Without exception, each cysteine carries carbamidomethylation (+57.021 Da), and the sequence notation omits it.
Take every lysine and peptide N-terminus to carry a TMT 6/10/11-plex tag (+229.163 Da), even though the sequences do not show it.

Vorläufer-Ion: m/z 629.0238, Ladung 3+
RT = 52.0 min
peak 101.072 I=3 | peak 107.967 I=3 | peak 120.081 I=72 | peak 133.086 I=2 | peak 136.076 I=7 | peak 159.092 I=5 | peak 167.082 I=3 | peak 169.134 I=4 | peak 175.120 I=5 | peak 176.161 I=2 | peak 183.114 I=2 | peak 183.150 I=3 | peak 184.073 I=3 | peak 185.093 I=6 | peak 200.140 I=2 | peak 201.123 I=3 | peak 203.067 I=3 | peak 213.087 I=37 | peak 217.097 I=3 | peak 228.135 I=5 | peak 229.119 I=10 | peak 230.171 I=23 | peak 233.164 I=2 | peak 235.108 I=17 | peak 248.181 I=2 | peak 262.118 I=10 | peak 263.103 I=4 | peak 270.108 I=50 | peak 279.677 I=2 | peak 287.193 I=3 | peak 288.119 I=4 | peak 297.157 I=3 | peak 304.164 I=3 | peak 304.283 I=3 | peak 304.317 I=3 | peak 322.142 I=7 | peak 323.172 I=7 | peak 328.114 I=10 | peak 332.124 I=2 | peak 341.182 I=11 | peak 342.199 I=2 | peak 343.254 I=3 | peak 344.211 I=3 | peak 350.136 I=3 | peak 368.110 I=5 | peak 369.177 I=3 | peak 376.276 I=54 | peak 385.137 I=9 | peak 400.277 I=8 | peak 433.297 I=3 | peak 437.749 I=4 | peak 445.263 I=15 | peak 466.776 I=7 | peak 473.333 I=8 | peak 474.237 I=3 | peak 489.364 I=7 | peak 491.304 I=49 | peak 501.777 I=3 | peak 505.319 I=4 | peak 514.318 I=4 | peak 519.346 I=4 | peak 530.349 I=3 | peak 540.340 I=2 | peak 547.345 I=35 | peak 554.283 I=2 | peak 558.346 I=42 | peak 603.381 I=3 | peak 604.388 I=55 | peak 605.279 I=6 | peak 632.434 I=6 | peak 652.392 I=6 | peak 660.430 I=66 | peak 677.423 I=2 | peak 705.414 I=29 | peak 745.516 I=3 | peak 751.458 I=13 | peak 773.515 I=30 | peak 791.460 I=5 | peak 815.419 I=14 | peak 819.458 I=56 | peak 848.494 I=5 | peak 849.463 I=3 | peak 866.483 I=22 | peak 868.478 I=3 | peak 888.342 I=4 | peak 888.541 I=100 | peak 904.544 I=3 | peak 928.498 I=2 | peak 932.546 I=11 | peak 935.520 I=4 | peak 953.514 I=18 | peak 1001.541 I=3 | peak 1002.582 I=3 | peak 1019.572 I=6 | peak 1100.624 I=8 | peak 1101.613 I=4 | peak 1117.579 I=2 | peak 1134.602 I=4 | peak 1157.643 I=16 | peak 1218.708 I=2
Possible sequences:
1. NTLFNLSN(+0.98)FLDK 0.99
Modifications: deamidation on N8
Molecular formula: C81[13C]8H139N17[15N]2O25
Monoisotopic mass: 1884.0399 Da
Precursor error: +5.1 ppm
Bond coverage: 11 of 11
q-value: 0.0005
Peak annotations: 120.081 immonium F, 183.114 int LS-H2O, 200.140 int NL-CO, 201.123 int LS, 203.067 int SN(+0.98), 228.135 int NL, 229.119 int LD, 230.171 intact tag, 235.108 int N(+0.98)F-CO, 262.118 int FN, 263.103 int N(+0.98)F, 332.124 int SN(+0.98)F-H2O, 344.211 b1, 350.136 int SN(+0.98)F, 376.276 y1, 445.263 b2, 491.304 y2, 530.349 a3, 540.340 b3-H2O, 558.346 b3, 604.388 y3, 677.423 a4, 705.414 b4, 751.458 y4, 791.460 a5, 819.458 b5, 849.463 y5-NH3, 866.483 y5, 904.544 a6, 932.546 b6, 953.514 y6, 1019.572 b7, 1117.579 b8-NH3, 1134.602 b8

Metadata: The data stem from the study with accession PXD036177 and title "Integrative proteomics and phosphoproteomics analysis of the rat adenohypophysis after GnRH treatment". The sample material stems from Rattus norvegicus. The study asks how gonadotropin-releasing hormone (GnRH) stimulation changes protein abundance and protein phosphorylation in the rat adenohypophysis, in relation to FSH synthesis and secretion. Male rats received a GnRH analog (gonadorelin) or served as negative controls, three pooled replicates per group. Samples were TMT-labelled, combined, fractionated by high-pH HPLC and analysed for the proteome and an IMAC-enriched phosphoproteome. Recorded for this sample: material: adenohypophysis; multiplexed conditions: negative control and GnRH (gonadorelin) treated. Protein cleavage by trypsin. Fragmentation by HCD; spectra measured on Q Exactive HF.